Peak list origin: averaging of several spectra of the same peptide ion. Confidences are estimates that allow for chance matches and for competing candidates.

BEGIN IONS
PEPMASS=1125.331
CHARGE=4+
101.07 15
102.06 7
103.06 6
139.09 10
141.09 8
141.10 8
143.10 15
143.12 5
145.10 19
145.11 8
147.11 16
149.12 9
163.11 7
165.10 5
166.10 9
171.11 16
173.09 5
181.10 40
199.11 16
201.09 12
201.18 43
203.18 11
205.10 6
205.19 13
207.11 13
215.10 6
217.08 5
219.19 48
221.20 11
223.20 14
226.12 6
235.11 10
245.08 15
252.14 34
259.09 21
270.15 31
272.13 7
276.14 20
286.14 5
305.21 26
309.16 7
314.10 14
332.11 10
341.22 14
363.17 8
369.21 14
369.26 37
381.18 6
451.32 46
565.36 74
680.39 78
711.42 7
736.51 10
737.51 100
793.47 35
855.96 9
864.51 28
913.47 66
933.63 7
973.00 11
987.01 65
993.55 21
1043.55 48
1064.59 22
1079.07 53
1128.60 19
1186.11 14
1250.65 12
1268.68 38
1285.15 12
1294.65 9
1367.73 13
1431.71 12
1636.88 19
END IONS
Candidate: [+304.2054]-K[+304.2054]PVNSWTC[+57.0215]EDFLAVDESFQPTAVGFAEALN[+0.9840]NK[+304.2054]
Confidence: 95%
Chemical formula: C181[13C]21H309N48[15N]3O62S
Protein: Acid stress chaperone HdeA (hdeA, P0AES9)
Residues: 32-63
Taxon: Escherichia coli
Stretches of unproven order: P2-V3, N4-T7, C8-E9, S17-Q19, P20-A22, G24-F25
Assigned peaks:
immonium Q 101.07
immonium E 102.06
internal AV-CO 143.12
internal TA-CO 145.10
internal AV 171.11
internal TA 173.09
internal PT-H2O 181.10
internal PT 199.11
internal AE 201.09
internal GF 205.10
internal SF-CO 207.11
internal VD 215.10
internal ES 217.08
internal QP 226.12
internal SF 235.11
internal ED 245.08
internal PTA-H2O 252.14
internal PTA 270.15
internal AEA 272.13
internal FQ 276.14
internal AVD 286.14
tag ion 305.21
internal DES-H2O 314.10
internal DES 332.11
internal SFQ 363.17
internal PTAV 369.21
b(1)²⁺ 369.26
y(1) 451.32
y(2) 565.36
y(3) 680.39
b(7)²⁺ 711.42
b(1) 737.51
y(4) 793.47
b(9)²⁺ 855.96
y(5) 864.51
b(10)²⁺ 913.47
b(3) 933.63
b(11)²⁺ 987.01
y(6) 993.55
b(12)²⁺ 1043.55
y(7) 1064.59
b(13)²⁺ 1079.07
b(14)²⁺ 1128.60
b(15)²⁺ 1186.11
b(16)²⁺ 1250.65
y(9) 1268.68
b(17)-H2O²⁺ 1285.15
y(10) 1367.73
b(19)²⁺ 1431.71
y(13) 1636.88

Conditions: Sample from Escherichia coli. Fragmented using HCD.